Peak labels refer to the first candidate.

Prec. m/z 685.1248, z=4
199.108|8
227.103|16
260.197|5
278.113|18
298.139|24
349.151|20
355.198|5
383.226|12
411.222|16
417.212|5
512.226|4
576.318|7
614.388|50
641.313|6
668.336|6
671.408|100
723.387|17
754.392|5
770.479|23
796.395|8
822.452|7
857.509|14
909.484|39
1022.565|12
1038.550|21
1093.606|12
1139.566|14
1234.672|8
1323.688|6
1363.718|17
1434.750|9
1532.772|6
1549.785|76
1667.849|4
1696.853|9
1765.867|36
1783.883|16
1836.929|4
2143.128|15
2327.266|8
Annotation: 260.197 -> y2 +IK | 614.388 -> y6 | 671.408 -> y7 +G | 770.479 -> y8 +V | 857.509 -> y9 +S | 2143.128 -> y20 | 2327.266 -> y22 +AI | 411.222 -> b4 | 383.226 -> a4 | 298.139 -> internal PEA | 355.198 -> internal PSGL | 641.313 -> internal PEAITE
Peptide candidates:
1) AIPEAITELQRPVEADFSVGPSGLIK - fairly high, 90%
Mods: none
Chemical formula: C123H201N31O39
Calculated monoisotopic mass: 2736.4698 Da
Error: +0.1 ppm
Bond coverage: 7 of 25
Protein: Vitellogenin (NEMVEDRAFT_v1g205229, A7S177)
Protein positions: 163-188
Peptide ends: one end was not made by the enzyme
Order not fixed by the main ion series: A1-E4, A5-I6, T7-F17, P21-L24, I25-K26

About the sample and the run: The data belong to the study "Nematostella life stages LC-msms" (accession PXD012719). Species sampled: Nematostella vectensis. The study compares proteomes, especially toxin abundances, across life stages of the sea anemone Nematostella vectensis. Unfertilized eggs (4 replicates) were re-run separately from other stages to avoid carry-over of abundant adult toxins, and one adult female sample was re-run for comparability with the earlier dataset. Proteins were digested with trypsin. Acquisition was done on Q Exactive. Charge deconvolution was applied to those fragments whose charge was readable.